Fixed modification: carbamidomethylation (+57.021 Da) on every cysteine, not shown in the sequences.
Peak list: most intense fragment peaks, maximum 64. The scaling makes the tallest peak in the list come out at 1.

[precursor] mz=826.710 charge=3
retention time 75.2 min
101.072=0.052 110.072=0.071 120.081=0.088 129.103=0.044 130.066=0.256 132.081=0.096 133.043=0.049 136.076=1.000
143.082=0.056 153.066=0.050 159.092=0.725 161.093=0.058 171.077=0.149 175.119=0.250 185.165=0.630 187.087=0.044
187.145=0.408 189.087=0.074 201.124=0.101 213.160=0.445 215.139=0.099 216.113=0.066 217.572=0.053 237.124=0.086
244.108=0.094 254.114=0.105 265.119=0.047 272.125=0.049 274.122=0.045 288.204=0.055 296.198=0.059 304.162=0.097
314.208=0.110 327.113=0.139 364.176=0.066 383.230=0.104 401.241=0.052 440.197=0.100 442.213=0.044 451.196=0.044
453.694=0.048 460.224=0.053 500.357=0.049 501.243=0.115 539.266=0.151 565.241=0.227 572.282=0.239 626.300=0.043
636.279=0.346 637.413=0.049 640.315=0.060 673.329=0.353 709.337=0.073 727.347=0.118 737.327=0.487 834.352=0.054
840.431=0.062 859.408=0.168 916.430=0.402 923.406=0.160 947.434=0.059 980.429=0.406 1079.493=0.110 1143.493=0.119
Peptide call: LVTSP[+15.9949]CCIVTSTYGWTANM[+15.9949]ER
Match confidence: highly likely
PTMs: oxidation on P5 and oxidation on M19; Elemental formula: C104H164N28O36S3; Calculated mass: 2477.1025 Da; Bond coverage: 14 of 20; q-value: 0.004; Protein: Heat shock protein HSP 90-alpha (HSP90AA1, P07900); Position in protein: 592-612; Species: Homo sapiens; Observed mass: 2477.108 Da; Residues the ladder does not order: L1-V2, P5-C7, V9-T12
Matched peaks: 175.119 y1; 304.162 y2; 451.196 y3; 565.241 y4; 636.279 y5; 737.327 y6; 923.406 y7; 980.429 y8; 1143.493 y9; 213.160 b2; 314.208 b3; 401.241 b4; 834.352 b7; 947.434 b8; 501.243 y4-64; 274.122 y4-18^2; 572.282 y5-64; 673.329 y6-64; 859.408 y7-64; 453.694 y7-17^2; 916.430 y8-64; 1079.493 y9-64; 296.198 b3-18; 383.230 b4-18; 185.165 a2; 161.093 int. TS-28; 171.077 int. TS-18; 189.087 int. TS; 201.124 int. VT; 216.113 int. GW-28; 237.124 int. TY-28; 244.108 int. GW; 265.119 int. TY; 133.043 imm. C(cam); 136.076 imm. Y; 159.092 imm. W

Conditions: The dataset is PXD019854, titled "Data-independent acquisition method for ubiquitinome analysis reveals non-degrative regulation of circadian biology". The sample comes from Homo sapiens. Sample details: strain: U2OS; material: cells; treatment: MG132 (proteasome inhibitor); dose: 10 µM; time: 4 h; medium: DMEM with 10% fetal bovine serum; extract: diGly (K-ε-GG) antibody enrichment; fraction: pool P2. Digested with trypsin. Instrument: Q Exactive; fragmentation: HCD.